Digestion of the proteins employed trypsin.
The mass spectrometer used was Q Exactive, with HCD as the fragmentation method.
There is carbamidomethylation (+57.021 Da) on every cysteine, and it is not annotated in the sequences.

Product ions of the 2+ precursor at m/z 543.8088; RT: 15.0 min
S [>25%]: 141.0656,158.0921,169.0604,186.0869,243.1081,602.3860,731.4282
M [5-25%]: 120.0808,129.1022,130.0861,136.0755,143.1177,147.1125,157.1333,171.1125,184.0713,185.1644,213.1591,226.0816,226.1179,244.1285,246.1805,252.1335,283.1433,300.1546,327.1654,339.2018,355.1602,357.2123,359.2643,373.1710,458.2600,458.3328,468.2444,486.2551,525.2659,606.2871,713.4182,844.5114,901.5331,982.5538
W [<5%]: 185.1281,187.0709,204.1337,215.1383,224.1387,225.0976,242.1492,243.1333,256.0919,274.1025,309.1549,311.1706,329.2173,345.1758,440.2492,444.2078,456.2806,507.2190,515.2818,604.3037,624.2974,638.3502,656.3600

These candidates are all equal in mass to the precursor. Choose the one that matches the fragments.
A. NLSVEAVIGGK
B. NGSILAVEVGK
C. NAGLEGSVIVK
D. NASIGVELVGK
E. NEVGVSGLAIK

Candidate C, NAGLEGSVIVK.

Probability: 99%
Matched peaks: 147.1125 is y1+, 246.1805 is y2+, 359.2643 is y3+, 458.3328 is y4+, 602.3860 is y6+, 731.4282 is y7+, 844.5114 is y8+, 901.5331 is y9+, 186.0869 is b2+, 243.1081 is b3+, 129.1022 is y1-H2O+, 130.0861 is y1-NH3+, 713.4182 is y7-H2O+, 357.2123 is y7-H2O++, 169.0604 is b2-NH3+, 225.0976 is b3-H2O+, 226.0816 is b3-NH3+, 158.0921 is a2+, 143.1177 is int(GL-CO), 171.1125 is int(GL), 185.1644 is int(VI-CO), 187.0709 is int(EG), 213.1591 is int(VI), 215.1383 is int(LE-CO), 226.1179 is int(GSV-H2O), 242.1492 is int(AGL), 243.1333 is int(LE), 244.1285 is int(GSV), 256.0919 is int(EGS-H2O), 274.1025 is int(EGS), 300.1546 is int(GLE), 373.1710 is int(EGSV)